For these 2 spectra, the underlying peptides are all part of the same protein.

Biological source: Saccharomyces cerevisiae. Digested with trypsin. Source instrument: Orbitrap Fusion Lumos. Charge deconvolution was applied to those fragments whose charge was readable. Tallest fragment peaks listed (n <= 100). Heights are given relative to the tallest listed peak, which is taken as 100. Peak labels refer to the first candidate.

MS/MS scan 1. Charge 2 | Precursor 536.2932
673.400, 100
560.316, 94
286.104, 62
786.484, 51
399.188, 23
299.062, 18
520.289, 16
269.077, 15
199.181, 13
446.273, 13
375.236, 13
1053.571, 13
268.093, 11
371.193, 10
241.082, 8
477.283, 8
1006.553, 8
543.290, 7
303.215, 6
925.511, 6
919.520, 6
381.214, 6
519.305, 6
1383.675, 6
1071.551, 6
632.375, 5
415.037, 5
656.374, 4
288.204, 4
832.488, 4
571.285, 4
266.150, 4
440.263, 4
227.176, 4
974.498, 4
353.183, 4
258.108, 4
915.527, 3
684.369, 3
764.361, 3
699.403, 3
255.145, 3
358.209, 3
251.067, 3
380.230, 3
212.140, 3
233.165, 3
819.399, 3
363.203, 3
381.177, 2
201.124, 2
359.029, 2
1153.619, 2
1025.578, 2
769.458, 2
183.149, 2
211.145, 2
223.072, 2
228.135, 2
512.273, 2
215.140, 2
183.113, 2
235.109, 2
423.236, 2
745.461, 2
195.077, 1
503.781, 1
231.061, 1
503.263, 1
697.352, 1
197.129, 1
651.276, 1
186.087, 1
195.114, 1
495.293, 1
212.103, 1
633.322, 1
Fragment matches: y2 = 288.204, y3 = 375.236, y4 = 446.273, y5 = 560.316, y6 = 673.400, y7 = 786.484, y8 = 915.527, b2 = 286.104, b3 = 399.188, b4 = 512.273, b6 = 697.352, y3-NH3 = 358.209, y5-NH3 = 543.290, y6-NH3 = 656.374, y7-NH3 = 769.458, b2-H2O = 268.093, b2-NH3 = 269.077, b3-H2O = 381.177, a2 = 258.108, a3 = 371.193, int. SI-H2O = 183.113, int. NA = 186.087, int. LI-CO = 199.181, int. SI = 201.124, int. LI = 227.176, int. IN = 228.135
Hits:
* (fo)-QELINASIR - 0.90

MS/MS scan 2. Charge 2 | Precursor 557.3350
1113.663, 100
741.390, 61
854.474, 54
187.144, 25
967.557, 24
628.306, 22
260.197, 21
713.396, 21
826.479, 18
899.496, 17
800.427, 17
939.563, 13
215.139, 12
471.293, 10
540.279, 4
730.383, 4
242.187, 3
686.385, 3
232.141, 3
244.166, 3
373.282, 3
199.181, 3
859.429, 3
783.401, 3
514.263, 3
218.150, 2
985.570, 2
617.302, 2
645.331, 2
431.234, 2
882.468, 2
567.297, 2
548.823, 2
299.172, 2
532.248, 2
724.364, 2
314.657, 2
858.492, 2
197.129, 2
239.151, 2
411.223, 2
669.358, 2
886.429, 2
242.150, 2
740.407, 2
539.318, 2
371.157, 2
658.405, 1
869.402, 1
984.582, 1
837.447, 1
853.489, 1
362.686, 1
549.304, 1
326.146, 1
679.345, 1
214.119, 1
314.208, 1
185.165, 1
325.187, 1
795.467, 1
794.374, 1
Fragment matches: y2 = 260.197, y3 = 373.282, y7 = 858.492, b4 = 514.263, b5 = 628.306, b5^2 = 314.657, b6 = 741.390, b7 = 854.474, b8 = 967.557, y2-H2O = 242.187, b2-NH3 = 239.151, b6-NH3 = 724.364, b6-NH3^2 = 362.686, b7-NH3 = 837.447, a6 = 713.396, a7 = 826.479, a8 = 939.563, precursor-NH3^2 = 548.823, precursor = 1113.663
Hits:
* VREENIILK - 0.99

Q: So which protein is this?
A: Acetyl-CoA carboxylase (ACC1, Q00955).